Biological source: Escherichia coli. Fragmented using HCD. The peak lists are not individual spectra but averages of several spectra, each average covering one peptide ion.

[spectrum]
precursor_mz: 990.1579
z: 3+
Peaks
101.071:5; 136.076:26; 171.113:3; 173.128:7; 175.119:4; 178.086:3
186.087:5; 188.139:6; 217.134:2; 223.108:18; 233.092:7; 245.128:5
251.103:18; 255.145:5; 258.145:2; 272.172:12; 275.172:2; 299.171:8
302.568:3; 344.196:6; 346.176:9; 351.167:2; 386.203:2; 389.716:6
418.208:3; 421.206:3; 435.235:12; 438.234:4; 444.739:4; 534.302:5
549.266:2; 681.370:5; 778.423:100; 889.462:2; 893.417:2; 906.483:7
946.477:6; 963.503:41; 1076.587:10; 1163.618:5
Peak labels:
101.071  imm Q
136.076  imm Y
171.113  int. IG
175.119  y1
186.087  int. GQ
217.134  int. PF-CO
223.108  int. YS-CO
233.092  int. TM
245.128  int. PF
251.103  int. YS
255.145  y2-NH3
258.145  int. SIG
272.172  y2
299.171  int. IGQ
344.196  int. PFV
386.203  int. SIGQ
389.716  y6 2+
418.208  y3-NH3
421.206  int. YSIG
435.235  y3
534.302  y4
681.370  y5
778.423  y6
906.483  y7
946.477  y8-NH3
963.503  y8
1076.587  y9
1163.618  y10
Proposed peptide: LLSKM(ox)PTMAAMC(cam)YKYSIGQPFVYPR
Probability correct: 35%
Alternative assignments: LLSKMPTM(ox)AAMC(cam)YKYSIGQPFVYPR, 25%; LLSKMPTMAAM(ox)C(cam)YKYSIGQPFVYPR, 25%
Same sequence; the site is what is uncertain.
Species: Escherichia coli